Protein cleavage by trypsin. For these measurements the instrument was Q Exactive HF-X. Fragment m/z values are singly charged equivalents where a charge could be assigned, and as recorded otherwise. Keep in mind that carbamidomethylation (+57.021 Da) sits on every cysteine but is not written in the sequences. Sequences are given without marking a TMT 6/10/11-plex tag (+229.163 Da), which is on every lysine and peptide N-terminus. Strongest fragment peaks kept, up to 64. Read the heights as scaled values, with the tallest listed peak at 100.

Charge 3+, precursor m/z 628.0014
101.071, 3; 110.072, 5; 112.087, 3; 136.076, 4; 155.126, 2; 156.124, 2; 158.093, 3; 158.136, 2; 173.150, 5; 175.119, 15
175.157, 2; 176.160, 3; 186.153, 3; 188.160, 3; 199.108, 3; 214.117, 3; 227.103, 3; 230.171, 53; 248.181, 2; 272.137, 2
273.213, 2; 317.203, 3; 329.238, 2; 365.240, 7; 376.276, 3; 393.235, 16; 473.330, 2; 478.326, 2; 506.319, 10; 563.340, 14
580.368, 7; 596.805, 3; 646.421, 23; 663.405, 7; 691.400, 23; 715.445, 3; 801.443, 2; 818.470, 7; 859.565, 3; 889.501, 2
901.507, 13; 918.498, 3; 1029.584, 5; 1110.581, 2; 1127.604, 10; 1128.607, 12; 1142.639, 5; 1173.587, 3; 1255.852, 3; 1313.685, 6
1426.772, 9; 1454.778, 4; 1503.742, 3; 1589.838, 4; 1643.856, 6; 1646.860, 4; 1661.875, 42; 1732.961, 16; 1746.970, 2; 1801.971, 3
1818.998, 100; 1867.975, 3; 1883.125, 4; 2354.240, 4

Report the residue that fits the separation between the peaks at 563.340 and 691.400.
It works out to 128.060, which fits glutamine (Q) (residue mass 128.059).

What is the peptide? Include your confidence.
YLGQPEM(ox)GDKNR
Posterior probability: 0.99

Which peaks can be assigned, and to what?
m/z 175.119: y1
m/z 646.421: y3
m/z 818.470: y5
m/z 393.235: b1
m/z 506.319: b2
m/z 563.340: b3
m/z 691.400: b4
m/z 158.093: y1-17
m/z 272.137: y2-17
m/z 801.443: y5-17
m/z 901.507: y6-64
m/z 1127.604: y8-64
m/z 1173.587: y8-18
m/z 365.240: a1
m/z 478.326: a2
m/z 663.405: a4
m/z 101.071: imm Q
m/z 112.087: imm R-17
m/z 136.076: imm Y
m/z 230.171: intact tag
m/z 1128.607: y8-64 isotope

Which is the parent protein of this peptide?
Mediator of RNA polymerase II transcription subunit 18 (MED18, Q9BUE0), residues 87 to 98.

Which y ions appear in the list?
y1, y3 and y5.